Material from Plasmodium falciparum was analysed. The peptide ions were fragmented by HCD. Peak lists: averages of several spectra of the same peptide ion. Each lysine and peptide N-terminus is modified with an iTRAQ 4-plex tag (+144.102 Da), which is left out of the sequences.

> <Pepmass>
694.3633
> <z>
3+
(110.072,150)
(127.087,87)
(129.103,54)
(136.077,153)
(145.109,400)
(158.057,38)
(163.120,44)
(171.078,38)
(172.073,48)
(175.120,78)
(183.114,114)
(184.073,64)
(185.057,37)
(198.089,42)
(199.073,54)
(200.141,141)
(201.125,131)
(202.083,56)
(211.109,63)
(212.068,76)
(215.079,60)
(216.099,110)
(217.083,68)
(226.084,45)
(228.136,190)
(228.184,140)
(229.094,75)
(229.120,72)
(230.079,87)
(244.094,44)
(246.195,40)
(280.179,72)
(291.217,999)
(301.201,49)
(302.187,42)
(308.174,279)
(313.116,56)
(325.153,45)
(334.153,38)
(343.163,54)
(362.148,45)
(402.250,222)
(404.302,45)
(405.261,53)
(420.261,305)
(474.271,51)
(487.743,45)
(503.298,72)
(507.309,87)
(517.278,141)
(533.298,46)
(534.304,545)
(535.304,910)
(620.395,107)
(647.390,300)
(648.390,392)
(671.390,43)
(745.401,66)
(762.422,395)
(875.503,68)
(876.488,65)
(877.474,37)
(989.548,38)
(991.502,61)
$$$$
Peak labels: Imm-Y = 136.077 | tag ion = 145.109 | internal TN-H2O = 198.089 | internal DT-H2O = 199.073 | internal LN-CO = 200.141 | internal LD-CO = 201.125 | internal ND-CO = 202.083 | internal TN = 216.099 | internal DT = 217.083 | internal NE-H2O = 226.084 | internal LN = 228.136 | internal NN = 229.094 | internal LD = 229.120 | internal ND = 230.079 | internal NE = 244.094 | a1 = 280.179 | y1 = 291.217 | b1 = 308.174 | internal NLD = 343.163 | y2-H2O = 402.250 | y2 = 420.261 | a3 = 507.309 | y3 = 534.304 | b3 = 535.304 | a4 = 620.395 | y4 = 647.390 | b4 = 648.390 | b5-NH3 = 745.401 | y6 = 875.503 | y7 = 989.548 | b7 = 991.502
Best candidate: YLNLNNDTNLDINEK
Conf.: very high
Mods: only the fixed ones | Matched intensity: 72% | Bonds covered: 10 of 14 | Stretches of unproven order: L2-N3, N5-D7, L10-D11